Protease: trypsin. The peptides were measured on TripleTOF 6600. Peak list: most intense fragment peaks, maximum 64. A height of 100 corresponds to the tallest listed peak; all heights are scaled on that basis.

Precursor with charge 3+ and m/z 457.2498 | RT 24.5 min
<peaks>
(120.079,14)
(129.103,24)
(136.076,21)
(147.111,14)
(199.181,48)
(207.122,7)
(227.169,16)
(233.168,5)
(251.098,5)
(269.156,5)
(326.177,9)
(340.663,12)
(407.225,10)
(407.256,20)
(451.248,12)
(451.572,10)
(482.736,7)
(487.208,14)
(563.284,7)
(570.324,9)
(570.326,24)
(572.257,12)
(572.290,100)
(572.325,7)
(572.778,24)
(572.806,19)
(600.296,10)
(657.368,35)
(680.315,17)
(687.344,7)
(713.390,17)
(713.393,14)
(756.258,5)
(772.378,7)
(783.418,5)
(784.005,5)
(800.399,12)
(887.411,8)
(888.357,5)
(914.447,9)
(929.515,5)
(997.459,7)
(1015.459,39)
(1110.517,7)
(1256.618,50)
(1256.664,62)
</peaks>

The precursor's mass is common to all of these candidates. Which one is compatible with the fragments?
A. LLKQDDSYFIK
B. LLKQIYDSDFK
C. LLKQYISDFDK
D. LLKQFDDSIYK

The peptide is LLKQDDSYFIK (A).

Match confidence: 99%
Marked peaks:
* 572.290 = y9^2
* 1256.664 = y10
* 199.181 = a2
* 1015.459 = y8
* 657.368 = y5
* 129.103 = y1-H2O
* 570.326 = y4
* 136.076 = Imm-Y
* 713.390 = b6
* 147.111 = y1
* 120.079 = Imm-F
* 451.248 = precursor-H2O^3
* 451.572 = precursor-NH3^3
* 887.411 = y7
* 563.284 = y9-H2O^2
* 772.378 = y6
* 997.459 = y8-H2O